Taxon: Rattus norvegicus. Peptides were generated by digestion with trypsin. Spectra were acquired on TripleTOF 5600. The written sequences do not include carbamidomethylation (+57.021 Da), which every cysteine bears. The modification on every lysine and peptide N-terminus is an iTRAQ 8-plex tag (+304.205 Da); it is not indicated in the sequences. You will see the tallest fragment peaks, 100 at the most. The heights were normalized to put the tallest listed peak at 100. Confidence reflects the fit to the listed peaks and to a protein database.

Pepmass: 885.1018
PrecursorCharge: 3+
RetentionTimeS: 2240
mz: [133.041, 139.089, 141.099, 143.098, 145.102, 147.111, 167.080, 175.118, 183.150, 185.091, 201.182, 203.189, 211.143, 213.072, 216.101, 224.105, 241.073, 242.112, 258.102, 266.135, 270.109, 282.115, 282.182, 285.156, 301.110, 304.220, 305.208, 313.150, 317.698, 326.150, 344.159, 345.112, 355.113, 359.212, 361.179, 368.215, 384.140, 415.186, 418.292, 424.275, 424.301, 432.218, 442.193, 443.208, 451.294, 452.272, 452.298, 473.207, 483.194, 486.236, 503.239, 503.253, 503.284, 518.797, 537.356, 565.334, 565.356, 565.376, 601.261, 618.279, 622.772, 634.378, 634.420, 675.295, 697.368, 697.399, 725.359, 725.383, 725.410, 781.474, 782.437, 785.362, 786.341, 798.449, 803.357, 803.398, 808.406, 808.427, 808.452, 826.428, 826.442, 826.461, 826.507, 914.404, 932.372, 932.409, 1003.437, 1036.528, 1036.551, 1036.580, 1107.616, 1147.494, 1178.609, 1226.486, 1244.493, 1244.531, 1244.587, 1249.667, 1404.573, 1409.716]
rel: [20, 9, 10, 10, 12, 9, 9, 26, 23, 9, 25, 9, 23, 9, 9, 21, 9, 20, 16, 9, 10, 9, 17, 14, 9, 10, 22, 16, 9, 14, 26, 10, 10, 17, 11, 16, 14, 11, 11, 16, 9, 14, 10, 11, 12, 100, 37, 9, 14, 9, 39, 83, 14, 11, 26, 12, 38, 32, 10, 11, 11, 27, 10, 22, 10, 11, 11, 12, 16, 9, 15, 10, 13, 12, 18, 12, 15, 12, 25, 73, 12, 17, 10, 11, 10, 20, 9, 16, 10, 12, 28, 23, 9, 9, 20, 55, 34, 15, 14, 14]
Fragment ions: 175.118 y1, 361.179 y3, 432.218 y4, 503.253 y5, 618.279 y6, 675.295 y7, 803.357 y8, 932.409 y9, 1003.437 y10, 1147.494 y12, 1244.531 y13, 622.772 y13++, 1404.573 y14, 914.404 y19++, 452.272 b1, 565.356 b2, 725.383 b3, 826.442 b4, 1036.580 b6, 1107.616 b7, 1249.667 b9, 1409.716 b10, 344.159 y3-NH3, 415.186 y4-NH3, 486.236 y5-NH3, 601.261 y6-NH3, 785.362 y8-H2O, 786.341 y8-NH3, 808.427 b4-H2O, 424.275 a1, 537.356 a2, 697.399 a3, 242.112 int PSG, 301.110 int QGD, 313.150 int PSGA, 442.193 int PSGAE, 133.041 C(cam) immonium, 305.208 cleaved tag
Best candidate: FLCTPLAAACPSGAEQGDAAGER 0.99
Monoisotopic mass: 2652.2579 Da; Protein match: Neuronal pentraxin receptor (Nptxr, O35764)